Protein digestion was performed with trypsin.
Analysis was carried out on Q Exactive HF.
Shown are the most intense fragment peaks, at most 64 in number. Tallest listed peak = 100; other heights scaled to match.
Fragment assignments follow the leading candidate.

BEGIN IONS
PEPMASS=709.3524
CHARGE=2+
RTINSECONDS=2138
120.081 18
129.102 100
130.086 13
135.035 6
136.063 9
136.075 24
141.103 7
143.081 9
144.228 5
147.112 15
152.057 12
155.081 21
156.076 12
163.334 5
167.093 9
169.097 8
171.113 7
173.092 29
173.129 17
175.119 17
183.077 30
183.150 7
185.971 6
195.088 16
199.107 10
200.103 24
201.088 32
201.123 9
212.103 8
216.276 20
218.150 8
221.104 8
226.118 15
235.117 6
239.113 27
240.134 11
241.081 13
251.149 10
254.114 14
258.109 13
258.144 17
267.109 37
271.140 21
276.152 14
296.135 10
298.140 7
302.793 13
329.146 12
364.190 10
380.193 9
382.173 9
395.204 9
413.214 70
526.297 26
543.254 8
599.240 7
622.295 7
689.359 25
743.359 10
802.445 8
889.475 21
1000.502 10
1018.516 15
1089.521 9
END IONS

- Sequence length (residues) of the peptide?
  Length: 12 residues.

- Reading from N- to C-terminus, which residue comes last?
  Lysine, written K.

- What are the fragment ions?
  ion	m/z
y1 +K	147.112
y2 +E	276.152
y3 +H	413.214
y4 +I	526.297
y5 +Y	689.359
y6 +L	802.445
y7 +S	889.475
y8 +E	1018.516
b2 +EA	201.088
y1-H2O	129.102
y1-NH3	130.086
y2-H2O	258.144
y3-H2O	395.204
y8-H2O	1000.502
b2-H2O	183.077
b3-H2O	254.114
b4-H2O	382.173
a2	173.092
AAQ internal	271.140
AQE internal	329.146
IHE internal	380.193
YIHE internal	543.254
imm Y	136.075

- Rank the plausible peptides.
  1. EAAQESLYIHEK (0.99)

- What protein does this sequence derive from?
  ATPase inhibitor, mitochondrial (Aud_000448, A0A8H3S8R3, Aspergillus udagawae), residues 50 to 61; the same sequence is also encoded elsewhere (other genes: 1).